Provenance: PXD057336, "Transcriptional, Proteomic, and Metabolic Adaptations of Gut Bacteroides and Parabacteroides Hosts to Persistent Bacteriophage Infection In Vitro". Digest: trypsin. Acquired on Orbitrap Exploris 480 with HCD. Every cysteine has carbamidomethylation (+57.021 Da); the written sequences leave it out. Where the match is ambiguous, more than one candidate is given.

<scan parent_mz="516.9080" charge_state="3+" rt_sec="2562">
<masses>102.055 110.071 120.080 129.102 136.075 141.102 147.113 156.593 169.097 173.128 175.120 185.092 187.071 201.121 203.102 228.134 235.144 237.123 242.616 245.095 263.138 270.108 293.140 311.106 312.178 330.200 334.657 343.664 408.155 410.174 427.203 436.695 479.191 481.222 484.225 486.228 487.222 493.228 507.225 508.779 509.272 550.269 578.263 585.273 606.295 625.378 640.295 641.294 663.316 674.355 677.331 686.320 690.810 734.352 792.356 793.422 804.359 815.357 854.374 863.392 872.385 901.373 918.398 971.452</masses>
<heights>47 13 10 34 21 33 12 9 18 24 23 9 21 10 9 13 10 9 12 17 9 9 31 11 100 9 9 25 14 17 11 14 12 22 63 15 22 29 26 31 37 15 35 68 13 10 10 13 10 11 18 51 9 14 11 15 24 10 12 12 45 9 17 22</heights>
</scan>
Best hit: APM(ox)YVVGETTGDHR - near certain
Modifications: oxidation on M3
Elemental formula: C65H101N19O23S
Error: -1.1 ppm
Intensity explained: 73%
Neutral mass: 1547.702 Da
Ions assigned: imm E = 102.055, imm H = 110.071, imm Y = 136.075, a2 = 141.102, y2^2 = 156.593, b2 = 169.097, y1 = 175.120, int(TT-H2O) = 185.092, int(GE) = 187.071, int(TT) = 203.102, int(YV-CO) = 235.144, y4^2 = 242.616, int(PM(ox)) = 245.095, int(YV) = 263.138, y5^2 = 293.140, int(M(ox)Y) = 311.106, y2 = 312.178, y6-H2O^2 = 334.657, y6^2 = 343.664, int(PM(ox)Y) = 408.155, y3-NH3 = 410.174, y3 = 427.203, y8^2 = 436.695, b4 = 479.191, y4 = 484.225, y9^2 = 486.228, y13^3 = 493.228, int(PM(ox)YV) = 507.225, a5 = 550.269, b5 = 578.263, y5 = 585.273, int(PM(ox)YVV) = 606.295, int(PM(ox)YVVG) = 663.316, b6 = 677.331, y6 = 686.320, y12^2 = 690.810, b7 = 734.352, y7 = 815.357, y8-H2O = 854.374, b8 = 863.392, y8 = 872.385, y9 = 971.452